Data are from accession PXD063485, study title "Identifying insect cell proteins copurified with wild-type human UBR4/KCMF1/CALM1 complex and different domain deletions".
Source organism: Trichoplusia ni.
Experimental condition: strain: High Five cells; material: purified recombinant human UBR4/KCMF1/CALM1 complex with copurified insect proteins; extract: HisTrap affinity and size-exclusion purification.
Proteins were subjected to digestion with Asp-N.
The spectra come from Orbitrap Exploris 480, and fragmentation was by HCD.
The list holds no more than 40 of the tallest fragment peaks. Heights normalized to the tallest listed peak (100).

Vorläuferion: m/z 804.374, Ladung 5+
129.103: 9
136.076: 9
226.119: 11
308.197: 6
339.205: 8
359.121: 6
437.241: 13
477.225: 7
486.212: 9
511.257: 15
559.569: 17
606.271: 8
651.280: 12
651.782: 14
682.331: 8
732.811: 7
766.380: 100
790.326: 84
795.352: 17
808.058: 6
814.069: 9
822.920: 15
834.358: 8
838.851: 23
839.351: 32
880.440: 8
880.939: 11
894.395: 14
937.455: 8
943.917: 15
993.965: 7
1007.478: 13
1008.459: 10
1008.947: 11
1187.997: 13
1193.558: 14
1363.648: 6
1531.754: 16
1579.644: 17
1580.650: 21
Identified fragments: 477.225 -> y4 | 606.271 -> y5 | 894.395 -> y7 | 1007.478 -> y8 | 1193.558 -> y9 | 682.331 -> y11 2+ | 1531.754 -> y13 | 766.380 -> y13 2+ | 511.257 -> y13 3+ | 822.920 -> y14 2+ | 880.440 -> y15 2+ | 937.455 -> y16 2+ | 834.358 -> b7 | 486.212 -> b8 2+ | 651.280 -> b11 2+ | 732.811 -> b12 2+ | 1579.644 -> b13 | 790.326 -> b13 2+ | 838.851 -> b14 2+ | 559.569 -> b14 3+ | 943.917 -> b16 2+ | 226.119 -> PAG internal | 308.197 -> PPL internal | 339.205 -> IPAG internal | 359.121 -> END internal | 437.241 -> PPLE internal | 136.076 -> imm(Y) | 651.782 -> b11 2+ isotope | 839.351 -> b14 2+ isotope | 880.939 -> y15 2+ isotope | 1580.650 -> b13 isotope
Interpretation: DRC[Carbamidomethyl]PASFHLGC[Carbamidomethyl]YDPPLEENDIPAGLWLC[Carbamidomethyl]KEC[Carbamidomethyl]RAA (90%)
Modified residues: carbamidomethylation on C3, carbamidomethylation on C11, carbamidomethylation on C28 and carbamidomethylation on C31
Monoisotopic mass: 4016.8066 Da
Cleavages seen: 17 of 33
Protein match: PHD finger protein 12 (LOC113503121, A0A7E5WKU5)
Organism: Trichoplusia ni